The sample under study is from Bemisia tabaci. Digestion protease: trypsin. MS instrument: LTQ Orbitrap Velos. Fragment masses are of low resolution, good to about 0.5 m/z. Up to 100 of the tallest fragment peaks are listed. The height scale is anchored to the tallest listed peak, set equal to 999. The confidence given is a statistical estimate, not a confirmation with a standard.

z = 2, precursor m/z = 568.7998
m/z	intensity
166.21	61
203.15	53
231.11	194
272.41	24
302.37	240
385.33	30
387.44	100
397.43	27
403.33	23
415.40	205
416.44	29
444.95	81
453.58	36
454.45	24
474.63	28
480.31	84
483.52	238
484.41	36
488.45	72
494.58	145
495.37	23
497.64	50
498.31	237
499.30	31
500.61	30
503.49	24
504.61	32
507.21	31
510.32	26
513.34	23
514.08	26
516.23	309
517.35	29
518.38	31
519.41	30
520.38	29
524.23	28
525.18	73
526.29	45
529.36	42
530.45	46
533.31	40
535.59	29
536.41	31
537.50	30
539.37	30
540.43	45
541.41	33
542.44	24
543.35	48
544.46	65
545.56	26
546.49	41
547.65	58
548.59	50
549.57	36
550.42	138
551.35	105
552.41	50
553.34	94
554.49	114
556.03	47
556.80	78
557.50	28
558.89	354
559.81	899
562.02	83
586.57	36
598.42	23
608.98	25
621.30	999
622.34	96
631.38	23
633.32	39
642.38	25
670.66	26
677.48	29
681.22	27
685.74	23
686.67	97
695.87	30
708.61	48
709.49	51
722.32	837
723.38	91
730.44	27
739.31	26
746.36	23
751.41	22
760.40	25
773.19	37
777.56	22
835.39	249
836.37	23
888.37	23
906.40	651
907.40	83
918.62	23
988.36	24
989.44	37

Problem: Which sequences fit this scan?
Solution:
* TEALTPTFTR	confident

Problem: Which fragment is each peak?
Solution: a2 = 203.15, b2 = 231.11, y5-H2O²⁺ = 302.37, y8-H2O²⁺ = 444.95, b5-H2O = 498.31, b5-H2O+i = 499.30, y4-NH3 = 507.21, b5 = 516.23, b5+i = 517.35, y4 = 524.23, p-H2O²⁺ = 559.81, y5 = 621.30, y5+i = 622.34, y6 = 722.32, y6+i = 723.38, y7 = 835.39, y7+i = 836.37, y8 = 906.40, y8+i = 907.40